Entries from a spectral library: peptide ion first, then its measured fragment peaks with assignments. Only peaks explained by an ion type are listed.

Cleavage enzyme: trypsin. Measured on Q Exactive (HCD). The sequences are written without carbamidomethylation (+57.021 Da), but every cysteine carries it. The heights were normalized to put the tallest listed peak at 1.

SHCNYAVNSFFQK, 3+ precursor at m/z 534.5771
120.0812 / 0.417 imm F; 129.1028 / 0.151 y1-H2O+; 130.0868 / 0.115 y1-NH3+; 133.0436 / 0.037 imm C(cam); 136.0762 / 0.950 imm Y; 147.1133 / 0.177 y1+; 202.0830 / 0.097 int. NS; 207.1136 / 0.101 int. YA-CO; 214.1189 / 0.101 int. VN; 225.0990 / 0.331 b2+;
235.1086 / 0.090 int. YA; 257.1617 / 0.165 y2-H2O+; 258.1453 / 0.296 y2-NH3+; 267.1494 / 0.062 int. FF-CO; 275.0823 / 0.070 int. CN; 275.1721 / 0.256 y2+; 276.1353 / 0.200 int. FQ; 295.1456 / 0.057 int. FF; 323.1098 / 0.055 b5-NH3++; 331.6220 / 0.190 b5++;
349.1520 / 0.286 int. NYA; 358.6279 / 0.084 b6-NH3++; 367.1419 / 0.050 b6++; 376.6912 / 0.044 y6-H2O++; 377.1872 / 0.040 y6-NH3++; 382.1759 / 0.045 int. SFF; 385.1299 / 0.186 b3+; 408.1635 / 0.121 b7-NH3++; 422.2411 / 0.473 y3+; 438.1459 / 0.157 int. CNY;
471.1767 / 0.068 a4+; 496.2186 / 0.082 int. NSFF; 499.1733 / 0.718 b4+; 509.1830 / 0.069 int. CNYA; 569.3104 / 0.299 y4+; 634.2427 / 0.214 a5+; 638.3292 / 0.038 y5-H2O+; 644.2251 / 0.061 b5-H2O+; 645.2075 / 0.111 b5-NH3+; 656.3420 / 0.440 y5+;
662.2370 / 0.865 b5+; 705.2773 / 0.145 a6+; 715.2639 / 0.131 b6-H2O+; 716.2513 / 0.184 b6-NH3+; 733.2740 / 0.971 b6+; 752.3799 / 0.082 y6-H2O+; 753.3617 / 0.359 y6-NH3+; 770.3854 / 1.000 y6+; 832.3424 / 0.115 b7+; 852.4301 / 0.186 y7-NH3+;
869.4536 / 0.371 y7+; 940.4882 / 0.070 y8+
Match confidence: near certain

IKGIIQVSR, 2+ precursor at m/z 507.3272
84.0447 / 0.047 imm Q-NH3; 84.0808 / 0.288 imm K-NH3; 86.0964 / 0.508 imm L/I; 175.1192 / 0.053 y1+; 225.1602 / 0.045 b2-NH3+; 242.1860 / 0.150 b2+; 262.1517 / 0.053 y2+; 299.2075 / 0.084 b3+; 361.2203 / 0.052 y3+; 412.2877 / 0.059 b4+;
450.7855 / 0.536 y8++; 489.2775 / 0.126 y4+; 602.3610 / 0.320 y5+; 715.4502 / 0.108 y6+; 772.4671 / 1.000 y7+
Match confidence: near certain